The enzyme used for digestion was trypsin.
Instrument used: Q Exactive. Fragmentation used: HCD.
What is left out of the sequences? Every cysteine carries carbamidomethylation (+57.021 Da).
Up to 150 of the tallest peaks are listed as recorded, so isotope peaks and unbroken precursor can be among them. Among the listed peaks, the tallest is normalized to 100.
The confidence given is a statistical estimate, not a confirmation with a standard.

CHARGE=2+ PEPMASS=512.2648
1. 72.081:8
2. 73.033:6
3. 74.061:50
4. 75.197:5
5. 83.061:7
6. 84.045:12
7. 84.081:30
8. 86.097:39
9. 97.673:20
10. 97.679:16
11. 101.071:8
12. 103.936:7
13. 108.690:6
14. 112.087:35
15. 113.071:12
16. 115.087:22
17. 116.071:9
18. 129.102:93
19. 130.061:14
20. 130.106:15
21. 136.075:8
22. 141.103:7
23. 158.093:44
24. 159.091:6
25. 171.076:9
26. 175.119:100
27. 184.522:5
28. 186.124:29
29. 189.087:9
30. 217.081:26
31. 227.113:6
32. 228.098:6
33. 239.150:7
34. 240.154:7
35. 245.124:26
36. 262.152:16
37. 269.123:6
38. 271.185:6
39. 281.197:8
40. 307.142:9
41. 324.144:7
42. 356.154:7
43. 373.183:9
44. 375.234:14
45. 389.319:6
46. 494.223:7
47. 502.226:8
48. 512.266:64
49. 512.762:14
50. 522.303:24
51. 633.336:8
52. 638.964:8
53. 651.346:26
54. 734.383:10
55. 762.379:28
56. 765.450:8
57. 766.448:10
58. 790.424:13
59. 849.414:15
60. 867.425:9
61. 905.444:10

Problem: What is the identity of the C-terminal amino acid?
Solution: Arginine, R.

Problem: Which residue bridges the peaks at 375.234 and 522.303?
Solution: Here the gap is 147.069, a match for phenylalanine (F) with its residue mass of 147.068.

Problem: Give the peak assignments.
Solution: y1 at 175.119 | y2 at 262.152 | y3 at 375.234 | y4 at 522.303 | y5 at 651.346 | b2 at 217.081 | b3 at 373.183 | b4 at 502.226 | b6 at 762.379 | b7 at 849.414 | y1-17 at 158.093 | y2-17 at 245.124 | y5-18 at 633.336 | y6-17 at 790.424 | y7-17 at 905.444 | b3-17 at 356.154 | a1 at 74.061 | a2 at 189.087 | a6 at 734.383 | prec^2+ at 512.266 | Imm-E-18 at 84.045 | Imm-L/I at 86.097 | Imm-R-17 at 112.087

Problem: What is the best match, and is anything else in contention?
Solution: {"TDREFLSR": "very high, 99%"}